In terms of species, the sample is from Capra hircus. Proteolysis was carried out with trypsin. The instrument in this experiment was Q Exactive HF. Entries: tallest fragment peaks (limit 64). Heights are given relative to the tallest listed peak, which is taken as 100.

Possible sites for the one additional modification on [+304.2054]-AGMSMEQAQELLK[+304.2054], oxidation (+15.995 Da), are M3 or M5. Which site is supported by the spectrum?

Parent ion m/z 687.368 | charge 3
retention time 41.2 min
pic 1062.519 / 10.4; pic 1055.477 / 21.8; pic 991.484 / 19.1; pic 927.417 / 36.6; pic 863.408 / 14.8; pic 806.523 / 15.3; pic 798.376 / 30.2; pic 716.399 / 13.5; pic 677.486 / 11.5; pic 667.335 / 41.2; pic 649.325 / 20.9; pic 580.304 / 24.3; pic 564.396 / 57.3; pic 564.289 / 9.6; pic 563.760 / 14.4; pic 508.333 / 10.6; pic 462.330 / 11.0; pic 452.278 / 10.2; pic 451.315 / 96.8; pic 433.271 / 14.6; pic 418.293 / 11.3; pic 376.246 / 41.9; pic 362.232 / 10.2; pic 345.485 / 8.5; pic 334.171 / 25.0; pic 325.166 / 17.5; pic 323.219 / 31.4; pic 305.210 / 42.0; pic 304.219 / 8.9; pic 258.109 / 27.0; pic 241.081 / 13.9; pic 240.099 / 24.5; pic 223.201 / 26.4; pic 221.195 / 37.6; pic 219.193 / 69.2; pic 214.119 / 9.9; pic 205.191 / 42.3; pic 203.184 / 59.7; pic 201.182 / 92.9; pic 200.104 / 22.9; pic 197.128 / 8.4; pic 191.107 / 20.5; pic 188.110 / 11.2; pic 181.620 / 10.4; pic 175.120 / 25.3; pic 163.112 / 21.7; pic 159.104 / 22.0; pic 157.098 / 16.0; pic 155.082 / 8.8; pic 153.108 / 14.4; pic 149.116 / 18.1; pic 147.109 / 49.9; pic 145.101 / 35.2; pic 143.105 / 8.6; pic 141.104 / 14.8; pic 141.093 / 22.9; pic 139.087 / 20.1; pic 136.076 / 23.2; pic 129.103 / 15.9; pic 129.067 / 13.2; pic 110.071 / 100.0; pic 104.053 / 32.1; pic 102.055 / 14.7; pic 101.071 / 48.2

Putting the modification on M3 matches b3 at 580.304 and b4 at 667.335; putting it on M5 does not. The peptide is [+304.2054]-AGM[+15.9949]SMEQAQELLK[+304.2054], with the modification on M3.

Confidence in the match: 99%
Matched peaks: 451.315 y1, 564.396 y2, 101.071 Imm-Q, 305.210 tag ion, 376.246 b1, 667.335 b4, 927.417 b6, 104.053 Imm-M, 798.376 b5, 580.304 b3, 1055.477 b7, 649.325 b4-18, 806.523 y4, 102.055 Imm-E, 433.271 b2, 677.486 y3, 1062.519 b8-64